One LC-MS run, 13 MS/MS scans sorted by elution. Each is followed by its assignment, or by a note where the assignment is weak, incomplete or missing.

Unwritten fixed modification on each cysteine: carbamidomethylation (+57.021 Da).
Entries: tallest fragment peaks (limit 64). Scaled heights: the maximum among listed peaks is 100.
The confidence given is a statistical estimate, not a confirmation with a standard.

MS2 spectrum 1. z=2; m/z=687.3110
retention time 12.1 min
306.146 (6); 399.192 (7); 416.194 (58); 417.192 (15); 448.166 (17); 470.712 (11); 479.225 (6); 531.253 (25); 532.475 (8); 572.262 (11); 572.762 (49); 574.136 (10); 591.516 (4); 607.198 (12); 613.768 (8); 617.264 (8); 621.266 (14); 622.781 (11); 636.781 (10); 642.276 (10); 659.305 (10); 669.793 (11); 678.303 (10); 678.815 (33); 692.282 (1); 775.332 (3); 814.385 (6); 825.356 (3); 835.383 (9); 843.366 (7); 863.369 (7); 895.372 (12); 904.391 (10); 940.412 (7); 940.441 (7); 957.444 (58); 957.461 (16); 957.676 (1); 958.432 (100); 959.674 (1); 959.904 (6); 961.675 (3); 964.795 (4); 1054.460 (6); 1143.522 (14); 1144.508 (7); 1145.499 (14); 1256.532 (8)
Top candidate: TQWPSN(deam)QPSDGR, low, 45%; TQ(deam)WPSNQPSDGR, very low, 25%; TQWPSNQPSDGR as its M+1 isotope, very low, 25%
Ions assigned for the first candidate: 958.432 y9 | 416.194 b3 | 572.762 y10^2+ | 531.253 y5 | 470.712 y9-H2O^2+ | 659.305 y6 | 678.303 precursor-H2O^2+ | 636.781 y11^2+ | 642.276 y6-NH3 | 1144.508 y10 | 940.412 b8 | 843.366 b7 | 825.356 b7-H2O

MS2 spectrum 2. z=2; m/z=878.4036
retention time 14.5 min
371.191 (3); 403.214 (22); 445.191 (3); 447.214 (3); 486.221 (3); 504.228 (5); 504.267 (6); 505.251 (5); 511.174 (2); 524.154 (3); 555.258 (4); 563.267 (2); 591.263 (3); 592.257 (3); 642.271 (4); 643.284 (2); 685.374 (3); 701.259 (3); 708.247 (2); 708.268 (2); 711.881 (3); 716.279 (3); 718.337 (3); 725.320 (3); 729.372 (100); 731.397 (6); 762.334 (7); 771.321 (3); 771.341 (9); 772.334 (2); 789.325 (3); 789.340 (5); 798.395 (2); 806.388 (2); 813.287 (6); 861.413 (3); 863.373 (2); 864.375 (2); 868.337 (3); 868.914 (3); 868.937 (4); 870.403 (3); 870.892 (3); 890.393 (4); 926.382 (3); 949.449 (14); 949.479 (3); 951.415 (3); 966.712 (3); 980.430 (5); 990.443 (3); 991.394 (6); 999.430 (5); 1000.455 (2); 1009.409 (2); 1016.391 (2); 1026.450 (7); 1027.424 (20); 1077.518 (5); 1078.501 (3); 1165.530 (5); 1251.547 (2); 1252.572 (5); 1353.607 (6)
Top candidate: TLSSDSSQ(deam)GYPQTPMR, fairly high, 95%
Chemical formula: C72H114N20O29S | Calculated mass: 1754.7781 Da | Precursor error: +8.3 ppm | Backbone bonds with an ion: 9 of 15 | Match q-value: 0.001
Ions assigned: 729.372 y6 | 403.214 y3 | 1027.424 b10 | 949.449 y8 | 762.334 y14-H2O^2+ | 504.267 y4 | 1353.607 b13 | 999.430 a10 | 1252.572 y11 | 504.228 b5 | 1165.530 y10 | 555.258 internal PQTPM | 486.221 b5-H2O | 771.321 y14^2+ | 591.263 b6 | 371.191 b4-H2O | 1078.501 y9 | 789.325 b8-H2O | 864.375 b9 | 563.267 a6 | 1009.409 b10-H2O

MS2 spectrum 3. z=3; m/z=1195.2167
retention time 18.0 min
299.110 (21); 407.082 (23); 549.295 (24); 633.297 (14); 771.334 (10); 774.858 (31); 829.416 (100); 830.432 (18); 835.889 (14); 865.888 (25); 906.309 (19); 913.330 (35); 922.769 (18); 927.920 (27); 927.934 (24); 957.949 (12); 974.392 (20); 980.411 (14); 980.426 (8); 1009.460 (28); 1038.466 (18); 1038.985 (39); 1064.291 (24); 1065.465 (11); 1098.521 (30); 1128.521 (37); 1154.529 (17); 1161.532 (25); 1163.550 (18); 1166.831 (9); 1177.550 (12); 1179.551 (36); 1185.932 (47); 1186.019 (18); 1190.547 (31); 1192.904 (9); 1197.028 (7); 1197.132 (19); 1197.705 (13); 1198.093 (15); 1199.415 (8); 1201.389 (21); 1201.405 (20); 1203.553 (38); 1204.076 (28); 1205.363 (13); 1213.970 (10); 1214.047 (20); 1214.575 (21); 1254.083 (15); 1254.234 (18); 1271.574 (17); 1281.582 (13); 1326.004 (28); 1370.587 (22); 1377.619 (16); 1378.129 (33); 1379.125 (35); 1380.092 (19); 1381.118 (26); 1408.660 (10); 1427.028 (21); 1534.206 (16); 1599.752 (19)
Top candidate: QYCGDKDIVVTETGYPSAGNVN(deam)GDNVPSVENQR, low, 60%; QYCGDKDIVVTETGYPSAGN(deam)VNGDNVPSVENQR, very low, 25%; other, very low, 15%
The doubt is over which residue is modified.
Ions assigned for the first candidate: 829.416 y7 | 1203.553 y23^2+ | 1378.129 b26^2+ | 774.858 b14-H2O^2+ | 1009.460 y19^2+ | 1161.532 b10-NH3 | 927.934 y18^2+ | 1214.575 y11 | 1214.047 b23^2+ | 1599.752 y15 | 1271.574 b24^2+ | 835.889 y16^2+ | 980.411 b8 | 1408.660 b12

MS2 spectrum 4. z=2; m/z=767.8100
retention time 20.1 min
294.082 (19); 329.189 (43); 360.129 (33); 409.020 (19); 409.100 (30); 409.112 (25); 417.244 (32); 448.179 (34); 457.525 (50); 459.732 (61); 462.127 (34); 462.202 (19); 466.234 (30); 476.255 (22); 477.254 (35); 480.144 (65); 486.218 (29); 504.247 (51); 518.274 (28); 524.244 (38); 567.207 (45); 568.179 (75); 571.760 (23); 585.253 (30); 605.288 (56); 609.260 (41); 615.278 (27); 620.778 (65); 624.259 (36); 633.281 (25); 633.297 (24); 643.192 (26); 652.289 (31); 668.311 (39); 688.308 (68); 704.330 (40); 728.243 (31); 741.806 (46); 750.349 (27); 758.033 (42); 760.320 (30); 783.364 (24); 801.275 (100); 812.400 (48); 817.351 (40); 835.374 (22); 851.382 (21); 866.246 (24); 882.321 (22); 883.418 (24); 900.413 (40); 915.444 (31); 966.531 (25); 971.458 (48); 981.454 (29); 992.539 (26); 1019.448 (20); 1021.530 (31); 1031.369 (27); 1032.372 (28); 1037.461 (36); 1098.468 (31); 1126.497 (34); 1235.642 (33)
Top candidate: GAFDLETTGYADCD, high, 99%
Chemical formula: C64H91N15O27S | Calculated mass: 1533.5930 Da | Precursor error: +8.1 ppm | Backbone bonds with an ion: 7 of 13 | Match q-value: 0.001
Ions assigned: 801.275 y7 | 480.144 y4 | 605.288 a6 | 504.247 b5 | 1037.461 b10-H2O | 462.127 y4-H2O | 1126.497 b11 | 409.100 y3 | 1032.372 y9 isotope | 615.278 b6-H2O | 1031.369 y9 | 643.192 y5 | 633.281 b6 | 835.374 b8

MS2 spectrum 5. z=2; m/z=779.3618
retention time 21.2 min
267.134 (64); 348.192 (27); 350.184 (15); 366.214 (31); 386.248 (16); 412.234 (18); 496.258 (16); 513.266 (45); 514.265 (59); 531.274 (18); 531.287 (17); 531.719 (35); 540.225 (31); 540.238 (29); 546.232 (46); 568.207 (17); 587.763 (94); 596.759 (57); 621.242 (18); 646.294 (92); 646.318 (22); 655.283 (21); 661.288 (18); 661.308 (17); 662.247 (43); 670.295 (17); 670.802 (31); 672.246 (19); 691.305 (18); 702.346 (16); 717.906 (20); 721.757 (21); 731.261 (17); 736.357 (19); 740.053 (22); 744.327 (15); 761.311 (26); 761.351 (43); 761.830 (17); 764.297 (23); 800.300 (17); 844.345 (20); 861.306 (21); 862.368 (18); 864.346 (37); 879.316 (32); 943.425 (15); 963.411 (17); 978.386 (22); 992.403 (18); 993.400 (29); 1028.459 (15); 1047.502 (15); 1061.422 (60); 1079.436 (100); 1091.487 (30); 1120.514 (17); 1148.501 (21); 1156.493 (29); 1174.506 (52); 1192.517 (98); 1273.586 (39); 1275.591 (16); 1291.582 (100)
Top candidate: SIQTTCGDDTIVFT, fairly high, 90%
Chemical formula: C65H104N16O26S | Calculated mass: 1556.7028 Da | Precursor error: +4.0 ppm | Backbone bonds with an ion: 6 of 13 | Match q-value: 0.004
Ions assigned: 1291.582 b12 | 1079.436 b10 | 1192.517 b11 | 267.134 y2 | 1061.422 b10-H2O | 1174.506 b11-H2O | 513.266 b5-H2O | 1273.586 b12-H2O | 348.192 y3-H2O | 978.386 b9 | 691.305 b6 | 531.274 b5

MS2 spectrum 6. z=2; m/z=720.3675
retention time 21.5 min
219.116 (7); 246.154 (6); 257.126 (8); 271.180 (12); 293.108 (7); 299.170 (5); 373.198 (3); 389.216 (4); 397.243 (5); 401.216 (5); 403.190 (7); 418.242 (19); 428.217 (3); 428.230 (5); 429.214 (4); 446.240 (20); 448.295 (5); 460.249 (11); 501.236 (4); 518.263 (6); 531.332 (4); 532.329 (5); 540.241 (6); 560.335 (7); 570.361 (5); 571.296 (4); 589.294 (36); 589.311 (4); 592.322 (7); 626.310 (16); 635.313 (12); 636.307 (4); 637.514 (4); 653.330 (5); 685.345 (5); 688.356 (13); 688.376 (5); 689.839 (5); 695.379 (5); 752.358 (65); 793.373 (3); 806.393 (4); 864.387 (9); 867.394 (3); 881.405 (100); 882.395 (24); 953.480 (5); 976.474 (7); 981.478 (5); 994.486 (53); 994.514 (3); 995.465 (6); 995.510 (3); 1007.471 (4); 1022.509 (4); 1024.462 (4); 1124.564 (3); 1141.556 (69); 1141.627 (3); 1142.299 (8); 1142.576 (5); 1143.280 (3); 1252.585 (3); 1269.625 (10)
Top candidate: AVQFLEYEVDAR, high, 99%
Chemical formula: C65H98N16O21 | Calculated mass: 1438.7092 Da | Precursor error: +7.8 ppm | Backbone bonds with an ion: 8 of 11 | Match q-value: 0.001
Ions assigned: 881.405 y7 | 1141.556 y9 | 752.358 y6 | 994.486 y8 | 589.294 y5 | 446.240 b4 | 626.310 y10-H2O^2+ | 635.313 y10^2+ | 271.180 a3 | 460.249 y4 | 1269.625 y10 | 864.387 y7-NH3 | 976.474 y8-H2O | 246.154 y2 | 518.263 internal QFLE | 428.230 b4-H2O | 299.170 b3 | 688.376 b6 | 389.216 internal QFL | 429.214 b4-NH3 | 1252.585 y10-NH3

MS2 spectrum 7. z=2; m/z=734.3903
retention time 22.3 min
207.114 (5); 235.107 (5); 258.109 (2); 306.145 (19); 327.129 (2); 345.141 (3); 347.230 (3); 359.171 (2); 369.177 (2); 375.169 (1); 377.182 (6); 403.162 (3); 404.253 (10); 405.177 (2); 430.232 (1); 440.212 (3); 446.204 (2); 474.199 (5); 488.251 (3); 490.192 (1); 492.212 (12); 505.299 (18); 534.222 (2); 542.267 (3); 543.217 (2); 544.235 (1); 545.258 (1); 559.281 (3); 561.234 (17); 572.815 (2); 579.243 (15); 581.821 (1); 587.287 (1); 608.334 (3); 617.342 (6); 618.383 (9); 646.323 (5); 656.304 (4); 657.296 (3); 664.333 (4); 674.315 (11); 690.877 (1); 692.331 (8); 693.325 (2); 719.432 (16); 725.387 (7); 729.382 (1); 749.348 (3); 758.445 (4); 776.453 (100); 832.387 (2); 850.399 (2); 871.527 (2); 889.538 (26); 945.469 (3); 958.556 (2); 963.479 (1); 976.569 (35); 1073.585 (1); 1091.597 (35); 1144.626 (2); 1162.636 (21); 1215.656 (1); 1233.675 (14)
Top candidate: SFAADSIGTITGSLK, high, 99%
Chemical formula: C64H106N16O23 | Calculated mass: 1466.7617 Da | Precursor error: +3.0 ppm | Backbone bonds with an ion: 12 of 14 | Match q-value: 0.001
Ions assigned: 776.453 y8 | 976.569 y10 | 1091.597 y11 | 889.538 y9 | 1162.636 y12 | 306.145 b3 | 505.299 y5 | 561.234 b6-H2O | 719.432 y7 | 579.243 b6 | 1233.675 y13 | 492.212 b5 | 674.315 b7-H2O | 404.253 y4 | 618.383 y6 | 692.331 b7 | 725.387 precursor-H2O^2+ | 377.182 b4 | 617.342 y13^2+ | 474.199 b5-H2O | 207.114 a2 | 235.107 b2 | 664.333 a7 | 758.445 y8-H2O | 345.141 internal AADS | 608.334 y13-H2O^2+ | 347.230 y3 | 749.348 b8 | 945.469 b10-H2O | 832.387 b9-H2O | 405.177 internal FAAD | 572.815 y12-H2O^2+ | 850.399 b9 | 1144.626 y12-H2O | 871.527 y9-H2O | 958.556 y10-H2O | 258.109 internal AAD | 359.171 b4-H2O | 690.877 y14^2+ | 1073.585 y11-H2O | 1215.656 y13-H2O | 963.479 b10 | 581.821 y12^2+

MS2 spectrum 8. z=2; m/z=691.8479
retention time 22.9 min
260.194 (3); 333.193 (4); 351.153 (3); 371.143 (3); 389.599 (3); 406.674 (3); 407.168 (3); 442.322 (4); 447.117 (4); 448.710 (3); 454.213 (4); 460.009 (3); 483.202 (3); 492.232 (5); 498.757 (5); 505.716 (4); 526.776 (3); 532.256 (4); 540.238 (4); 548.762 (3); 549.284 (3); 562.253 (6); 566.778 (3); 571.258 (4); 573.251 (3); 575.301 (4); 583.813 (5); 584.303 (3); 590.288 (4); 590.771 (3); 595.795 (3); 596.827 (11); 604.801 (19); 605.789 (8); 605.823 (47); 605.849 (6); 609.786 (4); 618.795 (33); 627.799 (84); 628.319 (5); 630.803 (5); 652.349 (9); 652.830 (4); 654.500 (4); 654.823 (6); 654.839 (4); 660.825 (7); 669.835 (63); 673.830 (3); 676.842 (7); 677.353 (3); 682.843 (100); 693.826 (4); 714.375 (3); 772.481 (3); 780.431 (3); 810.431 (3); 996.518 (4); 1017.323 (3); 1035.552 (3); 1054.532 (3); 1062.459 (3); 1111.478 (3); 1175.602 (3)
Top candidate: unknown

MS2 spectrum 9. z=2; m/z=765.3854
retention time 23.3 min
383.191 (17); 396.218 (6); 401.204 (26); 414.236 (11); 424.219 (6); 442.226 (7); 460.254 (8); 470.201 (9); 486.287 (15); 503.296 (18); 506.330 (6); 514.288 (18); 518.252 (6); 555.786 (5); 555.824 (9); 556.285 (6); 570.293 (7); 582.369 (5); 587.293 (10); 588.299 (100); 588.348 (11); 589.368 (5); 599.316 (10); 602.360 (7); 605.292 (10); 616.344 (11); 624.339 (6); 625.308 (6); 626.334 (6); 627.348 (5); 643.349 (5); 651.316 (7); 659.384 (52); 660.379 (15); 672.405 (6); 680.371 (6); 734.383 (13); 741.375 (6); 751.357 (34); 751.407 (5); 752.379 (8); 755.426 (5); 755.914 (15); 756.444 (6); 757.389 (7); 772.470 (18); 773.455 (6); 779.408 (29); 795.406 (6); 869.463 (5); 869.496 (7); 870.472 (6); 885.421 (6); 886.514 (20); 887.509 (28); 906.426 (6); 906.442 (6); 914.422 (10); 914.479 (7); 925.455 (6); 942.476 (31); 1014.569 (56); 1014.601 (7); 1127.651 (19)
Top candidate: LAQFGVYYPASSVQ, medium, 75%; other, very low, 25%
Ions assigned: 588.299 y6 | 751.357 y7 | 942.476 b8 | 779.408 b7 | 588.348 a6 | 616.344 b6 | 914.422 y8 | 599.316 b6-NH3 | 460.254 b4 | 442.226 internal PASSV | 914.479 a8 | 570.293 y6-H2O | 925.455 b8-NH3

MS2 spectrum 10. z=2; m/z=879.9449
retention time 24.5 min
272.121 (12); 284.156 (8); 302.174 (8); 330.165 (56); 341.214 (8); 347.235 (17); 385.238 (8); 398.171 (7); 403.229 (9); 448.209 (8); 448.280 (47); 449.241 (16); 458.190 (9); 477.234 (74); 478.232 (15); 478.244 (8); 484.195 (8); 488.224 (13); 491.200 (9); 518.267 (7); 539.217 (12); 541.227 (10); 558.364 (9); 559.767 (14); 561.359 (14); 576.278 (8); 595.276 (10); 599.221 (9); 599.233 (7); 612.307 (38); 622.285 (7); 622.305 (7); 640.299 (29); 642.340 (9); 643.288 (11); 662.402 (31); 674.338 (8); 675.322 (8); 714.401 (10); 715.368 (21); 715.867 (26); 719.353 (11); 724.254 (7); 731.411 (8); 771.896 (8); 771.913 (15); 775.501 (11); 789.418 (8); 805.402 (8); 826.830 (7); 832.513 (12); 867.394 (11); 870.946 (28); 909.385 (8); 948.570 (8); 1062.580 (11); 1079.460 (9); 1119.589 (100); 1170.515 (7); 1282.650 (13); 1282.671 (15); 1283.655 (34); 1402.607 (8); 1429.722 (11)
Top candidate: SEIFYGDDGLTLTLSK, high, 99%
Chemical formula: C79H123N17O28 | Calculated mass: 1757.8723 Da | Precursor error: +1.6 ppm | Backbone bonds with an ion: 11 of 15 | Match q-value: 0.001
Ions assigned: 1119.589 y11 | 477.234 b4 | 330.165 b3 | 448.280 y4 | 612.307 a5 | 662.402 y6 | 640.299 b5 | 870.946 precursor-H2O^2+ | 715.867 y13^2+ isotope | 715.368 y13^2+ | 347.235 y3 | 449.241 a4 | 771.913 y14^2+ | 561.359 y5 | 1282.650 y12 | 832.513 y8 | 1062.580 y10 | 1429.722 y13 | 775.501 y7 | 1079.460 b10-H2O | 302.174 a3 | 622.285 b5-H2O

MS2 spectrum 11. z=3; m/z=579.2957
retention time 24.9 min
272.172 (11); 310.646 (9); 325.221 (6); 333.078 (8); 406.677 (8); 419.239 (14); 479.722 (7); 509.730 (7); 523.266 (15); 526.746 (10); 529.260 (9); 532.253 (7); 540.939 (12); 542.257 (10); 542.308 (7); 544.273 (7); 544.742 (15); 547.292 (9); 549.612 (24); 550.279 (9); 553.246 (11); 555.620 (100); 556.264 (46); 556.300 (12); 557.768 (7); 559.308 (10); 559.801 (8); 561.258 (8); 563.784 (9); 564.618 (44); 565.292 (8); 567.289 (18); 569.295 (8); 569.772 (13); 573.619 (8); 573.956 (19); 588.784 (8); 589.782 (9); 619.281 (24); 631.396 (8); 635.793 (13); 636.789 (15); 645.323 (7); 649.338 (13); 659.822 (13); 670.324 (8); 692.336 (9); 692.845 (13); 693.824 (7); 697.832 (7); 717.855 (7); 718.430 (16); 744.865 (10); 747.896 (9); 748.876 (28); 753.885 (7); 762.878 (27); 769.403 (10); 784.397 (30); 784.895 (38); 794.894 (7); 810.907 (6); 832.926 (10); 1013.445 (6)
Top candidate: APAILDPTSNSVLFPR, carrying a calcium ion in place of two protons (+37.947 Da) at an undetermined site, fairly high, 90%
Ions assigned: 555.620 y15^3+ | 784.895 y14^2+ isotope | 784.397 y14^2+ | 748.876 y13^2+ | 619.281 b6 | 718.430 y6 | 523.266 y14^3+ | 419.239 y3 | 635.793 y11^2+ | 272.172 y2 | 832.926 y15^2+ | 559.308 y10^2+ | 692.336 y12^2+ | 573.619 precursor-NH3^3+ | 631.396 y5

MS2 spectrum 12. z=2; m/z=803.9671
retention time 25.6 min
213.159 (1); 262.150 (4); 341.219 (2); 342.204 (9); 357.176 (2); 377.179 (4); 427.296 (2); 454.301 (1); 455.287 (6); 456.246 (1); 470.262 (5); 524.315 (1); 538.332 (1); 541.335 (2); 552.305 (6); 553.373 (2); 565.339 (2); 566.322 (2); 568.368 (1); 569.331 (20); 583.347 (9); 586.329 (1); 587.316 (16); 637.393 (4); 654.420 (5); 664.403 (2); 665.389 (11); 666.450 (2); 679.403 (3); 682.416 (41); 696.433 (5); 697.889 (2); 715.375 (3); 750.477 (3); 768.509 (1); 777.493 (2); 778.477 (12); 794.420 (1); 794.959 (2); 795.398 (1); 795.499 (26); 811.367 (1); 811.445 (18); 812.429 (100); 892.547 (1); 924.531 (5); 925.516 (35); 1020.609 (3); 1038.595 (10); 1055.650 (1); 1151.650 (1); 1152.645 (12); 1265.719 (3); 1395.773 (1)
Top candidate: LVELNIIPQPLN(deam)SR, high, 98%
Chemical formula: C72H123N19O22 | Calculated mass: 1605.9090 Da | Precursor error: +6.6 ppm | Backbone bonds with an ion: 10 of 13 | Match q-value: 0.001
Ions assigned: 812.429 y7 | 682.416 b6 | 925.516 y8 | 795.499 b7 | 569.331 b5 | 587.316 y5 | 778.477 b7-NH3 | 1152.645 y10 | 665.389 b6-NH3 | 1038.595 y9 | 342.204 b3 | 455.287 b4 | 552.305 b5-NH3 | 654.420 a6 | 470.262 internal ELNI | 262.150 y2 | 377.179 y3 | 1265.719 y11 | 715.375 y6 | 1020.609 b9 | 341.219 internal LNI | 357.176 internal ELN | 697.889 y12^2+ | 541.335 a5 | 777.493 b7-H2O | 794.959 precursor-H2O^2+ | 664.403 b6-H2O | 892.547 b8 | 795.398 y7-NH3 | 794.420 y7-H2O | 213.159 b2 | 456.246 internal VELN | 454.301 internal LNII

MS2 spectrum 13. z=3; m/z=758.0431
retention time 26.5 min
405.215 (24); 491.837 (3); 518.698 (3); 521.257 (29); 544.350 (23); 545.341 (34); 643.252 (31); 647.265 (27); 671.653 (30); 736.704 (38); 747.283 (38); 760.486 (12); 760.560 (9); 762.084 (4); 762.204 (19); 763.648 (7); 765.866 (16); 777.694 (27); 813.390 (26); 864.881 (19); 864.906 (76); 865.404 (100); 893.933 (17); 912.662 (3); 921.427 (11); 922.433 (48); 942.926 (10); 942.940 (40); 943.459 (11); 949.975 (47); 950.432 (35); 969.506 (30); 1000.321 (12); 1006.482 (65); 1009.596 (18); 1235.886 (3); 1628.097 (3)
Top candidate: unassigned

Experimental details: Species listed for the study: Pichia kudriavzevii and Pichia kluyveri. Conditions of this sample: material: cells from culture; treatment: mono-culture. Peptides were generated by digestion with trypsin. MS instrument: timsTOF Pro.